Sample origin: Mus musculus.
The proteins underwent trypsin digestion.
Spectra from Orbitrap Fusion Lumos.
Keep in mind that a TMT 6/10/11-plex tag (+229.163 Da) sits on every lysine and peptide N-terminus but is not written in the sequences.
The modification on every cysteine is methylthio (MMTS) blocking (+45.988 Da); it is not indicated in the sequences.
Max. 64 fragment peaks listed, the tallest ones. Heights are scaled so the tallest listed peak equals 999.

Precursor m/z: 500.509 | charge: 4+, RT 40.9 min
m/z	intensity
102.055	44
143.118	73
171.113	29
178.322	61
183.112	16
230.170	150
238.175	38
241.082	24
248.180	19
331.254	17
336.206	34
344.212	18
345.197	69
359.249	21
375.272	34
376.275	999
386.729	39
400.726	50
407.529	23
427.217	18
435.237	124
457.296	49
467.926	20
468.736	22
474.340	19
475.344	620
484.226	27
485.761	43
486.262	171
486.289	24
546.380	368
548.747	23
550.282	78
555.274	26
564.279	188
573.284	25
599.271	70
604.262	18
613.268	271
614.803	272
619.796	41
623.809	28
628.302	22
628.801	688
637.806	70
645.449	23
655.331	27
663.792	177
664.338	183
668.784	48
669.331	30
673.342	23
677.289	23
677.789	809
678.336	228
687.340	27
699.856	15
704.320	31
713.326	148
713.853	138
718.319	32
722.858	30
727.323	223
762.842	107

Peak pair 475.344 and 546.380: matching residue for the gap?
They sit 71.036 apart, and that matches alanine (A) (residue mass 71.037).

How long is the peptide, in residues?
The peptide is 13 residues long.

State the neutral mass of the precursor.
It comes to 1998.007 Da, via (m/z − 1.00728) × 4.

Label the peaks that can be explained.
y1 +K at 376.275, y2 +V at 475.344, y2²⁺ at 238.175, y3 +A at 546.380, y4 +V at 645.449, b1 +D at 345.197, b4²⁺ +LGR at 336.206, b5²⁺ +E at 400.726, b6²⁺ +S(+79.97) at 484.226, b7²⁺ +E at 548.747, b8²⁺ +E at 613.268, b9²⁺ +E at 677.789, b10²⁺ +V at 727.323, b11²⁺ +A at 762.842, y1-NH3 at 359.249, b6-H3PO4²⁺ at 435.237, b8-H3PO4²⁺ at 564.279, b8-H2O²⁺ at 604.262, b9-H3PO4²⁺ at 628.801, b9-H2O²⁺ at 668.784, b10-H3PO4²⁺ at 678.336, b10-H2O²⁺ at 718.319, b11-H3PO4²⁺ at 713.853, int. LG-CO at 143.118, int. LG at 171.113, imm(E) at 102.055, cleaved tag at 230.170

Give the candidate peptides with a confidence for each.
DLGRES(+79.97)EEEVAVK
P(correct): 99%

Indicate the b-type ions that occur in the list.
b1, b4, b5, b6, b7, b8, b9, b10 and b11.

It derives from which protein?
Histidine-rich calcium-binding protein (Hrc, Q9WVE4), residues 416 to 428.

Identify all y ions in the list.
y1, y2, y3 and y4.

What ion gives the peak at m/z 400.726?
Assignment for m/z 400.726: b5²⁺, i.e. the first 5 residues (DLGRE), charge 2+.